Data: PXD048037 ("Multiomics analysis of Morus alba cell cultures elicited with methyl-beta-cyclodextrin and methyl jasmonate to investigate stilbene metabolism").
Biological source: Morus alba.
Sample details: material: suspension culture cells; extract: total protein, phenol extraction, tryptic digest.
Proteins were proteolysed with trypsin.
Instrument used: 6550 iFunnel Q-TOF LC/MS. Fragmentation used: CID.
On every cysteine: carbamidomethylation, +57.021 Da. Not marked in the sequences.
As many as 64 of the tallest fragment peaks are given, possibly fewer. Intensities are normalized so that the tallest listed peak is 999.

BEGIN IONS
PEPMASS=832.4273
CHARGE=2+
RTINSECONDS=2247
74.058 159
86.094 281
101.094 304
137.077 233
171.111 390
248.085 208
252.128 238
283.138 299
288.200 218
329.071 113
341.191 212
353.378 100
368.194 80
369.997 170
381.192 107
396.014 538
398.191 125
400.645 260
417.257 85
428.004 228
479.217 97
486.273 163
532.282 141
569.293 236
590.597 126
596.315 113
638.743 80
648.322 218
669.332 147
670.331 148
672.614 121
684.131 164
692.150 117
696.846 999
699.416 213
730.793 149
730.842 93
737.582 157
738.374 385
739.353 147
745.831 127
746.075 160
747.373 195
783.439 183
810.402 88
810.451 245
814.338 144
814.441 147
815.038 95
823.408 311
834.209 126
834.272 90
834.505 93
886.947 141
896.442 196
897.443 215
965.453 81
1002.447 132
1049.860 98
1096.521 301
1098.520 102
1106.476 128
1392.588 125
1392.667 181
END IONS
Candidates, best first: {"VATPAQAQEVHDELR": 0.99}
Modifications: none
Theoretical neutral mass: 1662.8325 Da
Backbone bonds with an ion: 9 of 14
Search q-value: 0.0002
Source protein: Triosephosphate isomerase, cytosolic (L484_010743, W9S728)
Protein positions: 176-190
Neutral mass: 1662.840 Da
Matched peaks: {"288.200": "y2 +LR", "532.282": "y4 +DE", "669.332": "y5 +H", "897.443": "y7 +EV", "1096.521": "y9 +AQ", "648.322": "y11^2+ +AQ", "1392.667": "y12 +P", "696.846": "y12^2+", "747.373": "y13^2+ +T", "171.111": "b2 +VA", "896.442": "b9", "738.374": "y13-H2O^2+", "823.408": "precursor-H2O^2+", "368.194": "internal PAQA", "86.094": "immonium L/I"}